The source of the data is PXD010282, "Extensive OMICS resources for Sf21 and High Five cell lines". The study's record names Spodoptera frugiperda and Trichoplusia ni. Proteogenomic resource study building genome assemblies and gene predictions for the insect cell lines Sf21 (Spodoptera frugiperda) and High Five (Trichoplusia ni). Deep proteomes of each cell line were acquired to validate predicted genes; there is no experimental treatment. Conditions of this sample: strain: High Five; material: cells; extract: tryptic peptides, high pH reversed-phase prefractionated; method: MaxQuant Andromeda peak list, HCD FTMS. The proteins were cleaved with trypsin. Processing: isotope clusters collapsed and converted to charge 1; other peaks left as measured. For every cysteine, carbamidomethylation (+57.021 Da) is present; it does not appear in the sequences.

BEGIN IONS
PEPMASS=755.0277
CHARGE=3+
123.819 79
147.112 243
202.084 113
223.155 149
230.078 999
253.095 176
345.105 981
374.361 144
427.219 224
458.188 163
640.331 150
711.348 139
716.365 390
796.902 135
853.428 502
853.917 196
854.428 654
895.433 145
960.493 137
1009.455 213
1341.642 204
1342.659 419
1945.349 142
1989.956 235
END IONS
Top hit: NDDIVDHISNTSVHNQNNVK - very likely, 90%
Modified residues: none; Calculated monoisotopic mass: 2262.0625 Da; Mass error: -0.5 ppm; Matched intensity: 66%; Protein: Uncharacterized protein LOC113494796 (LOC113494796, A0A7E5VL84); Protein's organism: Trichoplusia ni; Order not shown by the fragments: N1-D2, D6-I8, N10-V13, N15-V19
Fragment assignments:
| m/z | ion |
|---|---|
| 147.11 | y1 +K |
| 716.37 | y6 |
| 853.43 | y7 +H |
| 427.22 | y7^2 |
| 1341.64 | y12 |
| 853.92 | y15^2 +DHI |
| 640.33 | y17^3 +IV |
| 230.08 | b2 +ND |
| 345.11 | b3 +D |
| 458.19 | b4 +I |
| 1009.46 | b9 |
| 202.08 | a2 |
| 253.10 | internal DH |